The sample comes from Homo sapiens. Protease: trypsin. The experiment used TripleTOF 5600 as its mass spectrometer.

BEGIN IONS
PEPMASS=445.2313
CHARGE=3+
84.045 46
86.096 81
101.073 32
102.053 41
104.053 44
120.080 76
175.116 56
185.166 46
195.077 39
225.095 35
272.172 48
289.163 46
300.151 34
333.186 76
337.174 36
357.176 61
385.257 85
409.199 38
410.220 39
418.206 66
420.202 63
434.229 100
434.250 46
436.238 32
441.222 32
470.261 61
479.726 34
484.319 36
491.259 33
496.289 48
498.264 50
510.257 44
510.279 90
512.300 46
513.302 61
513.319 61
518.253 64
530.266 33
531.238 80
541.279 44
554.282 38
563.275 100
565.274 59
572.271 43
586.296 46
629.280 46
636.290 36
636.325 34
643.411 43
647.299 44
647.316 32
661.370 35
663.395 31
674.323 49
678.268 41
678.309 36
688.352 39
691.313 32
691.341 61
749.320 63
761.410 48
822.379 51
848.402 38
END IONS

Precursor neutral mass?
The value is 1332.672 Da, the product of (m/z − 1.00728) and 3.

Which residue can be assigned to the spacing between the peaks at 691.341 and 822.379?
The spacing comes out at 131.038. That corresponds to methionine (M), residue mass 131.040.

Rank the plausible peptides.
LVGEIMQETGTR 98%

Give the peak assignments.
84.05 (E-H2O immonium) | 86.10 (L/I immonium) | 102.05 (E immonium) | 104.05 (M immonium) | 175.12 (y1+) | 185.17 (a2+) | 300.15 (internal-GEI) | 333.19 (y3+) | 434.23 (y4+) | 512.30 (b5+) | 563.28 (y5+) | 674.32 (y6-NH3+) | 691.34 (y6+) | 822.38 (y7+)

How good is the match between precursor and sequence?
Calculated m/z 445.2309 implies an error of +1.0 ppm.